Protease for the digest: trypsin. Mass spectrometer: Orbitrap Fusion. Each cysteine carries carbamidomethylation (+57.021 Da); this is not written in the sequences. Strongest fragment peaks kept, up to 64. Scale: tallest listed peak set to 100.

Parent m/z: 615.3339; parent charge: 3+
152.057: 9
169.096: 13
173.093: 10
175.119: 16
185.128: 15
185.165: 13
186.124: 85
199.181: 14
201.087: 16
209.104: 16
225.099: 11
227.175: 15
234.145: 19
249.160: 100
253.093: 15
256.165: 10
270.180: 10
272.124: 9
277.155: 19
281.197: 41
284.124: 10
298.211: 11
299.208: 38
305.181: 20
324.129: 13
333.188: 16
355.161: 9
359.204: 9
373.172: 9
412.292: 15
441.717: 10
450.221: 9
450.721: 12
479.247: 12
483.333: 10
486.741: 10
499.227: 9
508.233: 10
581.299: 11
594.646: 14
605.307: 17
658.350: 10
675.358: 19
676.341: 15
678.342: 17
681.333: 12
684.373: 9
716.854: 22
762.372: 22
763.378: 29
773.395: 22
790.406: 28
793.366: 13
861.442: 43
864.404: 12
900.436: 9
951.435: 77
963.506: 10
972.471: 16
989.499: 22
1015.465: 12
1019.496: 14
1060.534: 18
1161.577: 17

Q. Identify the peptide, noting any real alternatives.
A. GKILAAETAQADQNKASK (99%)

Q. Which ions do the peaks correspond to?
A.
ion	m/z
b2+	186.12
y8+	861.44
b3-H2O+	281.20
b3+	299.21
y7+	790.41
y15++	773.40
y14++	716.85
y9+	989.50
y3+	305.18
y2+	234.15
y10+	1060.53
y11+	1161.58
y9-NH3+	972.47
b4+	412.29
b2-NH3+	169.10
y13++	681.33
y11++	581.30
internal ILA	298.21
y6-NH3+	658.35
y9-NH3++	486.74
internal LAA	256.17
b5+	483.33
internal AAE	272.12
internal AAET	373.17
Probable second peptide in the scan: YISADAQSSSAK [z=2] - b2+ 277.16, y5+ 479.25, y7+ 678.34, y8+ 793.37, y9+ 864.40, y10+ 951.44